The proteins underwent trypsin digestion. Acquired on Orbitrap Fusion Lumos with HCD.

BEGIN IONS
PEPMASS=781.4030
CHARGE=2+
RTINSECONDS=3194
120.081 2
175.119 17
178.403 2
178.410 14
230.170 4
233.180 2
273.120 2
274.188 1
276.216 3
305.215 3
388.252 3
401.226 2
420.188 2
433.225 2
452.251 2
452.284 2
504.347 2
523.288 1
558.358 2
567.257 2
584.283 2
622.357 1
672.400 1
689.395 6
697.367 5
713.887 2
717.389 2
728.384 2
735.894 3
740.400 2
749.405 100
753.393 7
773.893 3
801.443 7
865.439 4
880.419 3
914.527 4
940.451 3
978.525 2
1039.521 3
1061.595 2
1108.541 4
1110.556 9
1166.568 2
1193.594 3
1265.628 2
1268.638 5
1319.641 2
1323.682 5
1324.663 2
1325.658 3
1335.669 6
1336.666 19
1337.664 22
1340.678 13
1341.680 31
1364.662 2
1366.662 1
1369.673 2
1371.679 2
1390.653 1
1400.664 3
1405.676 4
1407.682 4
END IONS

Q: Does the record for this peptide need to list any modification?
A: Yes, this peptide has a TMTpro tag on the N-terminus and oxidation on M1.

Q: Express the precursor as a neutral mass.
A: 1560.791 Da, where the mass equals 2 times (m/z − 1.00728).

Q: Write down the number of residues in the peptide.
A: The peptide has 10 residues.

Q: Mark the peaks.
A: 120.081 F immonium, 175.119 y1, 273.120 y2-NH3, 305.215 intact tag, 420.188 y3-NH3, 452.251 b1, 523.288 b2, 558.358 b3-CH4SO, 567.257 y4-NH3, 584.283 y4, 622.357 b3, 672.400 b4-CH4SO, 697.367 y5, 749.405 p-CH4SO++, 801.443 b5-CH4SO, 865.439 b5, 914.527 b6-CH4SO, 940.451 y7, 978.525 b6, 1039.521 y8, 1061.595 b7-CH4SO, 1110.556 y9, 1323.682 b9-CH4SO, 1369.673 b9-H2O

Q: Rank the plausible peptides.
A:
* [+304.2071]-M[+15.9949]AVNEIFFDR, 99%

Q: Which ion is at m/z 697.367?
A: The peak at m/z 697.367 is assigned to y5, which represents the last 5 residues (IFFDR), charge 1+.

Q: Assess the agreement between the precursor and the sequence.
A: The error is -1.1 ppm, given a calculated m/z of 781.4038.